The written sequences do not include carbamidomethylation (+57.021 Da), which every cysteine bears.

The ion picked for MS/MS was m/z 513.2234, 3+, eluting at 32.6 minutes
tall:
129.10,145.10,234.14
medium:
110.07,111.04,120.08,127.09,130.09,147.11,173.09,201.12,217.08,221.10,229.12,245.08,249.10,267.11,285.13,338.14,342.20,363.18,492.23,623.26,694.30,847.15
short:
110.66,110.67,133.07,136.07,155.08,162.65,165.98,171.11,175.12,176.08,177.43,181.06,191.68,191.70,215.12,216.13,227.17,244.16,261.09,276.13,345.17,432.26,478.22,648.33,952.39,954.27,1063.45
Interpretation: TAEHFQEAMEESK as its M+1 isotope
Confidence in the match: fairly high, 90%
Also possible: none found
Modifications: none
Monoisotopic mass: 1535.6562 Da
Bonds covered: 7 of 12
Protein: 45 kDa calcium-binding protein (SDF4, Q9BRK5)
Measured neutral mass: 1536.648 Da (M+1 peak)
Order not fixed by the main ion series: T1-A2, E3-E7
Annotated peaks: 147.11 = y1 +K | 234.14 = y2 +S | 363.18 = y3 +E | 492.23 = y4 +E | 623.26 = y5 +M | 694.30 = y6 +A | 173.09 = b2 +TA | 129.10 = y1-H2O | 130.09 = y1-NH3 | 216.13 = y2-H2O | 345.17 = y3-H2O | 155.08 = b2-H2O | 145.10 = a2 | 217.08 = internal ES | 249.10 = internal EH-H2O | 261.09 = internal ME | 267.11 = internal EH | 276.13 = internal FQ | 285.13 = internal HF | 338.14 = internal AEH | 110.07 = Imm-H | 120.08 = Imm-F

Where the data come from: Sample from Homo sapiens. Protease: trypsin. How were the ions fragmented? By HCD.